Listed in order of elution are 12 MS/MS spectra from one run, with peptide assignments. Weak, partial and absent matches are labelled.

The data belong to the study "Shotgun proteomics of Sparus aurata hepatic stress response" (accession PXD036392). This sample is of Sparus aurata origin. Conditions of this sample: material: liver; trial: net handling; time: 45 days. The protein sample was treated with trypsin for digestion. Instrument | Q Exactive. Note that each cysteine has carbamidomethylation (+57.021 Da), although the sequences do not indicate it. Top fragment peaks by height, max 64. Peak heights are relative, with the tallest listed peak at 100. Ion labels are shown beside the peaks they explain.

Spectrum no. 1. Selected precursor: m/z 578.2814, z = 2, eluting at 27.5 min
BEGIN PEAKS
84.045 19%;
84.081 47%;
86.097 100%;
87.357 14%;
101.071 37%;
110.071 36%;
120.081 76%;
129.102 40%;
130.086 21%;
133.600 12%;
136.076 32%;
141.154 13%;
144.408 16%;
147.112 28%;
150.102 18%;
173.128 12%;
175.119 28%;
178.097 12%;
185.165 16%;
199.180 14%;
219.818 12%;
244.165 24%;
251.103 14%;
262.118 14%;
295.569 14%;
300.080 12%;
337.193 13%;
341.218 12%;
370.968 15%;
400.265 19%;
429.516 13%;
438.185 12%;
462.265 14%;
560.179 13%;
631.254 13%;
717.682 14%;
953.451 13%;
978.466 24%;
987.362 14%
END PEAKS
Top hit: unidentified

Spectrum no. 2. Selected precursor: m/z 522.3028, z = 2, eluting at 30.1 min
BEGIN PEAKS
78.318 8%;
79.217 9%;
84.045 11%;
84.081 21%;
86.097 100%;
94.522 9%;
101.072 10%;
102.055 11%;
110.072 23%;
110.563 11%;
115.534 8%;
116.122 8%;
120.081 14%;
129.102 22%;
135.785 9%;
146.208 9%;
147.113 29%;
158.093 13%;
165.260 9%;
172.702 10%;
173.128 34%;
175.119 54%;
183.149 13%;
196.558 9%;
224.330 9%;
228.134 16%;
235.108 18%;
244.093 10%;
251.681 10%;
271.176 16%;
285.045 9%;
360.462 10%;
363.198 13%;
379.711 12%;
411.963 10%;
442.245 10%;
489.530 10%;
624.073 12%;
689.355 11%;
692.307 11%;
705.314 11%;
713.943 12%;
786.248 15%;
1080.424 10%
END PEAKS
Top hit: no reliable match

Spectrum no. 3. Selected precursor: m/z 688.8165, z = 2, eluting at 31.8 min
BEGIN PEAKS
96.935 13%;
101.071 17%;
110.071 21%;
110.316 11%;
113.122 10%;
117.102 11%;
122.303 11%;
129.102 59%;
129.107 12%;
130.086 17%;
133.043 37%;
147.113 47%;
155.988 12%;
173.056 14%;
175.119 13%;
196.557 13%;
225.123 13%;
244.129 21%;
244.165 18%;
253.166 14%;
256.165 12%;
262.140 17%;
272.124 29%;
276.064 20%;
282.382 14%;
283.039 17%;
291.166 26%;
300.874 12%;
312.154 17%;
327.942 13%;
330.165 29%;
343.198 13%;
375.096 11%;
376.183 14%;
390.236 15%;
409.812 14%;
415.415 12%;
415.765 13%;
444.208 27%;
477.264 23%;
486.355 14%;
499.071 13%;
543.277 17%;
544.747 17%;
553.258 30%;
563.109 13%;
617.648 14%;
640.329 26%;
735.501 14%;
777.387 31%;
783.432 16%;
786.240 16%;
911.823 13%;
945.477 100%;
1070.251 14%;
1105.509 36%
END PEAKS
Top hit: no confident match

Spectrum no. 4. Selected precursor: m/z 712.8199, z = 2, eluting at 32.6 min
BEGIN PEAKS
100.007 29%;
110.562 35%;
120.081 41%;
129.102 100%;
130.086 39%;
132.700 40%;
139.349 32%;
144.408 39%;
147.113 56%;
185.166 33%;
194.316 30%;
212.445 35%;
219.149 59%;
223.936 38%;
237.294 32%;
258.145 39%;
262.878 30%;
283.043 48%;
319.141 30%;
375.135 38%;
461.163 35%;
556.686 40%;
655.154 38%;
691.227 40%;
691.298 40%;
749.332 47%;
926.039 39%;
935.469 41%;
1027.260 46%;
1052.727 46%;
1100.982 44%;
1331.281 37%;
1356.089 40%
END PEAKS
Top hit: no peptide assigned

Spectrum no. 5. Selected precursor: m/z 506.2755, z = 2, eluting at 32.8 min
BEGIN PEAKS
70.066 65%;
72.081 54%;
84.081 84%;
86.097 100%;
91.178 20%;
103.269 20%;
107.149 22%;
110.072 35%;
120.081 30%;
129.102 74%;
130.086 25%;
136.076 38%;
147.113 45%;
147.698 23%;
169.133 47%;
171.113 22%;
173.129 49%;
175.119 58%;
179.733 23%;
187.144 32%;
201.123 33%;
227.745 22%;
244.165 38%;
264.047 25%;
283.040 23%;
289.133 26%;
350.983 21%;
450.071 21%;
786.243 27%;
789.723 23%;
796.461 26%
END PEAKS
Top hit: unassigned

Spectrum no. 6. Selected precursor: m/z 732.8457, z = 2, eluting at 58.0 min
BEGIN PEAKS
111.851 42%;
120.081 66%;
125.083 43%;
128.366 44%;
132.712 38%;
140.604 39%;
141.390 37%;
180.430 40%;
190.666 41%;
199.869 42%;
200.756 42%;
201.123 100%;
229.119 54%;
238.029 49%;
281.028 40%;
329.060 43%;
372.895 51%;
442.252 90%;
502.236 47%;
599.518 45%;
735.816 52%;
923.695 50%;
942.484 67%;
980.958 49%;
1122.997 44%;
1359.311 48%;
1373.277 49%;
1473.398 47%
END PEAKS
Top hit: none found

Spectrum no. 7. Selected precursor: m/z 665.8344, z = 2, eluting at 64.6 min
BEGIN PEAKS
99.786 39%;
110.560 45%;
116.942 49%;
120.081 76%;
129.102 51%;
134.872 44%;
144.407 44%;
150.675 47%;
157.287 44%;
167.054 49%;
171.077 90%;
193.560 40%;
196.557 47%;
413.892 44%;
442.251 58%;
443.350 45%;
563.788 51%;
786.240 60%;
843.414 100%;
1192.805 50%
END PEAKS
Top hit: no confident match

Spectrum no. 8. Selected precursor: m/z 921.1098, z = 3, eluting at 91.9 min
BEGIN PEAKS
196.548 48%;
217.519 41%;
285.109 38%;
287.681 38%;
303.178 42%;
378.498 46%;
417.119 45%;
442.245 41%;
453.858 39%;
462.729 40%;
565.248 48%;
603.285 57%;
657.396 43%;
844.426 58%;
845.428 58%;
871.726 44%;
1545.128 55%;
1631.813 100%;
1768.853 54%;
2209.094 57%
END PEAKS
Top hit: none found

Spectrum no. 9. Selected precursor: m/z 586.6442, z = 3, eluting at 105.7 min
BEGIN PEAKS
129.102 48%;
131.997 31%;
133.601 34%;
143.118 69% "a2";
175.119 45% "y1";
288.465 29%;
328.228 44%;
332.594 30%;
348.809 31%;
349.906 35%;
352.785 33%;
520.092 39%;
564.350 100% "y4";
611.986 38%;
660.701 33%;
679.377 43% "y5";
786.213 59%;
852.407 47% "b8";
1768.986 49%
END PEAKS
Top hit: GLDTHITNNLDYLIR
Probability: 90%

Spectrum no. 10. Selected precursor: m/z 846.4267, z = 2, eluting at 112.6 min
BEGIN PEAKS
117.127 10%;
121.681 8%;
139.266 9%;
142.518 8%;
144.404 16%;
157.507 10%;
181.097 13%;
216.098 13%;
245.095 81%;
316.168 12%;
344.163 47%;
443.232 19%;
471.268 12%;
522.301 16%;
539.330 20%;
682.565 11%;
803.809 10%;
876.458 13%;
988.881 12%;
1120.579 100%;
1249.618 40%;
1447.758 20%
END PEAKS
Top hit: no reliable match

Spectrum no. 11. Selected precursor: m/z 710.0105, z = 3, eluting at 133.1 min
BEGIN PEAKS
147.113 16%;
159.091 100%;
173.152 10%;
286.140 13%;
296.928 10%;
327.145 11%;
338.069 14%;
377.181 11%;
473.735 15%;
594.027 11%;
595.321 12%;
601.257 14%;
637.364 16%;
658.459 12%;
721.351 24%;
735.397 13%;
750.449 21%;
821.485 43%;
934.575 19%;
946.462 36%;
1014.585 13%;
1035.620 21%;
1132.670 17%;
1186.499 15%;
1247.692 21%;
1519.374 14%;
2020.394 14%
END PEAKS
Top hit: no reliable match

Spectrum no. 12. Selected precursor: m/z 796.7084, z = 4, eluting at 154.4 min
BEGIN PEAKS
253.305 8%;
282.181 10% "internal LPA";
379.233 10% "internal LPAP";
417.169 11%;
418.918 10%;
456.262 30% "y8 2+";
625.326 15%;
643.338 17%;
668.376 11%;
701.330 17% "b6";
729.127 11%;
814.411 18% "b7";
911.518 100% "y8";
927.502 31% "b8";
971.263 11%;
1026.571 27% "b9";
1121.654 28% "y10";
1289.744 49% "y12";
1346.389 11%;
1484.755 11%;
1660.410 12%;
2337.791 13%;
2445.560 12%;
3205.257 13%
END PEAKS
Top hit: LTEEDLLLVLISGGGSALLPAPIPPISLQEK
Probability: 60%